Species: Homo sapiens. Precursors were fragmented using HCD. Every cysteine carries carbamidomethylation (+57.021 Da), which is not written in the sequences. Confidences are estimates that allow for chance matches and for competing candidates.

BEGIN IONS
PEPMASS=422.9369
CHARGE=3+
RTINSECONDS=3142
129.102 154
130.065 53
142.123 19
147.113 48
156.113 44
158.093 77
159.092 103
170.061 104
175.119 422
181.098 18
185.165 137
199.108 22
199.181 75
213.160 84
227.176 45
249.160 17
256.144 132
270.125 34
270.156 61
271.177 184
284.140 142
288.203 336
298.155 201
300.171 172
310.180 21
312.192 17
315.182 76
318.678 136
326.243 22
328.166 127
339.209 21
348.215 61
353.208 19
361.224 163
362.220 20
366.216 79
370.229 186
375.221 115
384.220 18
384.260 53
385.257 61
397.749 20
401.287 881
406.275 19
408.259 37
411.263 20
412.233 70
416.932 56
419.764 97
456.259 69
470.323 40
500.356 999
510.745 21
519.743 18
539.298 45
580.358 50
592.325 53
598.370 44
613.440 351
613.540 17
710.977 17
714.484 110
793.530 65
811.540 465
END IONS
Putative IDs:
1. (+42.01)-VWKPTLVILR	99%
PTMs: acetylation on the N-terminus
Molecular formula: C62H103N15O13
Error: +2.3 ppm
Cleavages seen: 8 of 9
From protein: Actin-related protein 2/3 complex subunit 1A (ARPC1A, Q92747)
Location: 85-94
Protein's organism: Homo sapiens
Observed mass: 1265.789 Da
Ion assignments:
158.093,y1-NH3
159.092,immonium W
175.119,y1
181.098,int(PT-H2O)
185.165,int(LV-CO)
199.108,int(PT)
199.181,int(IL-CO)
213.160,int(LV)
227.176,int(IL)
271.177,y2-NH3
288.203,y2
300.171,a2
312.192,int(PTL)
315.182,int(WK)
318.678,b5-H2O 2+
326.243,int(LVI)
328.166,b2
375.221,b6-H2O 2+
384.260,y3-NH3
401.287,y3
406.275,y7 2+
411.263,int(PTLV)
412.233,int(WKP)
416.932,parent-H2O 3+
456.259,b3
470.323,y8 2+
500.356,y4
613.440,y5
714.484,y6
793.530,y7-H2O
811.540,y7